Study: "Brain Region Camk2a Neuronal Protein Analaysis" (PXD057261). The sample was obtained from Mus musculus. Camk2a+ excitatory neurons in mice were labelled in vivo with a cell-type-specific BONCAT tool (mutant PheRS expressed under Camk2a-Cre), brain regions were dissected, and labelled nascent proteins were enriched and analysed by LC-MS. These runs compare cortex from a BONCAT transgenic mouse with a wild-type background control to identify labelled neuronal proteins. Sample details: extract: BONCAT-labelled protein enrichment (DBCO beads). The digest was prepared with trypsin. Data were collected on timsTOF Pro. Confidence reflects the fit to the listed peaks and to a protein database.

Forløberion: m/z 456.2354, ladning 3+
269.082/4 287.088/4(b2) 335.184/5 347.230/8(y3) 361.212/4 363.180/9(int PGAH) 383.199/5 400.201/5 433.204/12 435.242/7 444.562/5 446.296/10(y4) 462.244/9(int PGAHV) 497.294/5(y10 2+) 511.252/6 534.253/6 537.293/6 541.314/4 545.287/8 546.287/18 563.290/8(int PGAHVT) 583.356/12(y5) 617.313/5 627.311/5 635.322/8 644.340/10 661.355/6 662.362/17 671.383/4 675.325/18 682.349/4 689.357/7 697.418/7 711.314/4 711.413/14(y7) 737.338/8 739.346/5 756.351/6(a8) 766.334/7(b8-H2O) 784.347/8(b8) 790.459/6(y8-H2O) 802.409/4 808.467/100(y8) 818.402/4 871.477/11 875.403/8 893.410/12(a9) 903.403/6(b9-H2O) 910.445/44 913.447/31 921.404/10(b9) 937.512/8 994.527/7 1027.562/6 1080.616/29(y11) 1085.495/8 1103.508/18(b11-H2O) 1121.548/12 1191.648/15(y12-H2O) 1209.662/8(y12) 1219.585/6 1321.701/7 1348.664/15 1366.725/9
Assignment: (fo)-EESGKPGAHVTVK [85%]
Mods: formylation on the N-terminus | Calculated mass: 1365.6888 Da | Mass error: -3.3 ppm | Cleavages seen: 8 of 12 | Organism: Mus musculus | Stretches of unproven order: G4-K5, G7-A8, T11-K13